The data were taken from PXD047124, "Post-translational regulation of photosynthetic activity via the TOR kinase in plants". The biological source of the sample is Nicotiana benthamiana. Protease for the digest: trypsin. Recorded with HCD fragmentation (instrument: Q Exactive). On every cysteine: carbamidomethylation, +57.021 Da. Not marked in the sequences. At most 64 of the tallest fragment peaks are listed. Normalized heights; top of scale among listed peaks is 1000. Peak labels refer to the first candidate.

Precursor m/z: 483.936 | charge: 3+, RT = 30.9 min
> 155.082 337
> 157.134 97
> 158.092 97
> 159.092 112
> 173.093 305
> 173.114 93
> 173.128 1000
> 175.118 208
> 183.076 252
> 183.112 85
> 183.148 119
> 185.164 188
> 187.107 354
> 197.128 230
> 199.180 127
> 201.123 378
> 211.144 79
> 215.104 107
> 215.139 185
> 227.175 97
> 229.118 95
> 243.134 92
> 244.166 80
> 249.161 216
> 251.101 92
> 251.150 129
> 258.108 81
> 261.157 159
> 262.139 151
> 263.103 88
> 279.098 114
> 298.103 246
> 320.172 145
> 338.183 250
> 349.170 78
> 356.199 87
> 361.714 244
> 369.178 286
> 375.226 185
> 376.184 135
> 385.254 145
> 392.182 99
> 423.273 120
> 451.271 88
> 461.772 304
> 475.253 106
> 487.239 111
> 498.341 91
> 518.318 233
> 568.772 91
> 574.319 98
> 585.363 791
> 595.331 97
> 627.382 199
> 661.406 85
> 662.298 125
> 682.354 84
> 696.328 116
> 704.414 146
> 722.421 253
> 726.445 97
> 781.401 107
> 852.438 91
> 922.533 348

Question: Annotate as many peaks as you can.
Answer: {"262.139": "y2", "375.226": "y3", "585.363": "y5", "722.421": "y6", "361.714": "y6++", "922.533": "y8", "461.772": "y8++", "518.318": "y9++", "704.414": "y6-H2O", "183.076": "b2-H2O", "298.103": "b3-H2O", "173.093": "a2", "320.172": "int SLH-H2O", "338.183": "int SLH"}

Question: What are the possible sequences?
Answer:
1. EADVISLHPILDK, probability 0.99

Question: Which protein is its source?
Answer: glycerate dehydrogenase (LOC104231464, A0A1U7X7A4, Nicotiana sylvestris), residues 236 to 248 (other genes whose proteins hold it: 2).

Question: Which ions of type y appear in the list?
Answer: y2, y3, y5, y6, y8 and y9.

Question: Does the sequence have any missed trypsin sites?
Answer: No.

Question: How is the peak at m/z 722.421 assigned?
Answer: The ion y6 accounts for m/z 722.421: the last 6 residues (HPILDK), charge 1+.